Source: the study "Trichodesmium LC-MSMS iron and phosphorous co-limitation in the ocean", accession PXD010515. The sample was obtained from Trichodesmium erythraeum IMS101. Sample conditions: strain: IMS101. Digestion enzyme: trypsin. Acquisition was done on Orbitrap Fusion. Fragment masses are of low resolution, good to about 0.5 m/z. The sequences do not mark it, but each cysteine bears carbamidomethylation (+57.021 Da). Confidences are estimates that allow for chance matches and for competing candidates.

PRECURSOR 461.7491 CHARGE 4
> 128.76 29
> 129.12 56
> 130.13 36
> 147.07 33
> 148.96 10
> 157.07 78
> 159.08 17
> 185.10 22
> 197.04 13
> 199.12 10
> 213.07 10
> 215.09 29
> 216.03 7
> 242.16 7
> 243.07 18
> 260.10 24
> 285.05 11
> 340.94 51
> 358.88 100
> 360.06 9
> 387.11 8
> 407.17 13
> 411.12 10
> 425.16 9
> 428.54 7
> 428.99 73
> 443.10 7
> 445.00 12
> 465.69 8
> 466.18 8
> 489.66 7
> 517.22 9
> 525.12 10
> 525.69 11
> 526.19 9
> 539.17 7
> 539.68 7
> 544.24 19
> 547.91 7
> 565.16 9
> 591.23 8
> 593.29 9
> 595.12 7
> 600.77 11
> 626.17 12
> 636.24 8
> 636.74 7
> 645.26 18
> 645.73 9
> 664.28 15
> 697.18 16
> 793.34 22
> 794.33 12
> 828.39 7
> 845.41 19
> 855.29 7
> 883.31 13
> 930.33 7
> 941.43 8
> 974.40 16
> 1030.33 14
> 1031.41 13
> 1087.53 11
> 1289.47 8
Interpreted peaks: [(147.07, "y1 +K"), (260.10, "y2 +L"), (407.17, "y3 +F"), (593.29, "y4 +W"), (664.28, "y5 +A"), (793.34, "y6 +E"), (930.33, "y7 +H"), (465.69, "y7++"), (539.68, "y8++ +F"), (1289.47, "y10 +PD"), (645.26, "y10++"), (185.10, "b2 +AL"), (591.23, "b10++"), (626.17, "b11++ +A"), (129.12, "y1-H2O"), (242.16, "y2-H2O"), (243.07, "y2-NH3"), (636.24, "y10-H2O++"), (517.22, "b9-H2O++"), (157.07, "a2"), (159.08, "imm. W"), (794.33, "y6 M+1")]
Ranking:
1) ALEIKPDFHEAWFLK 99%
Calculated monoisotopic mass: 1842.9669 Da
Error: +0.2 ppm
Backbone bonds with an ion: 10 of 14
Protein match: Tetratricopeptide TPR_2 (Tery_3996, Q10XK5)
Taxon: Trichodesmium erythraeum
Neutral mass: 1842.967 Da
Residues whose order the peaks leave open: A1-L2, E3-K5, P6-D7